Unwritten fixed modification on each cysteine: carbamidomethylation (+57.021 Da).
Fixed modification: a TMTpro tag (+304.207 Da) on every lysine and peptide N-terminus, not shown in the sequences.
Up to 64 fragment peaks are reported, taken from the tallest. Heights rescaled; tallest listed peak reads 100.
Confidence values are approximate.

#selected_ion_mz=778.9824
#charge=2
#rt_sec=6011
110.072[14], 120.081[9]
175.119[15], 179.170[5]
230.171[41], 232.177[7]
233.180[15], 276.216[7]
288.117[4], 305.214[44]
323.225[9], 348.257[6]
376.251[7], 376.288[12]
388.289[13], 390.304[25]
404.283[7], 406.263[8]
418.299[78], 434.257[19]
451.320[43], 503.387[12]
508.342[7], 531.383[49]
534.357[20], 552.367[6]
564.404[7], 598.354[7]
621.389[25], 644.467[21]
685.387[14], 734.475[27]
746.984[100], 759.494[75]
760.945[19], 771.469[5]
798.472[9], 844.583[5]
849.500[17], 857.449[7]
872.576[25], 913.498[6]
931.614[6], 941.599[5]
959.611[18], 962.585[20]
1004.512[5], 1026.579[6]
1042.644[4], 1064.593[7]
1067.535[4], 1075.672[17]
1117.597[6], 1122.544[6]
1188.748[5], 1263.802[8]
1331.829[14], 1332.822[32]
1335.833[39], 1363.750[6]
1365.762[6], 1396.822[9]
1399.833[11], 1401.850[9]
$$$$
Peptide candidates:
  LILDLSM[Oxidation]K	firm
PTMs: oxidation on M7 | Elemental formula: C58[13C]14H127N11[15N]4O19S | Theoretical neutral mass: 1555.9504 Da | Error: -0.1 ppm | Backbone bonds with an ion: 7 of 7 | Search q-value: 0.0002 | Protein: Spermine synthase (SMS, P52788) | Protein's organism: Homo sapiens | Observed mass: 1555.950 Da | Order not fixed by the main ion series: none
Peak annotations: y1 451.320, y2 598.354, y3 685.387, y4 798.472, y5 913.498, y6 1026.579, b1 418.299, b2 531.383, b3 644.467, b4 759.494, b5 872.576, b6 959.611, y2-CH4SO 534.357, y3-CH4SO 621.389, y4-CH4SO 734.475, y5-CH4SO 849.500, y6-CH4SO 962.585, y7-CH4SO 1075.672, b6-H2O 941.599, b7-CH4SO 1042.644, a1 390.304, a2 503.387, a5 844.583, a6 931.614, parent-CH4SO++ 746.984, cleaved tag 305.214

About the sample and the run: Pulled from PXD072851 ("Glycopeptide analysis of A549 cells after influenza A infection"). Sample conditions: organism: Homo sapiens; influenza A virus; strain: A549; material: cells; fraction: F13. Protease for the digest: trypsin. Fragmented using HCD.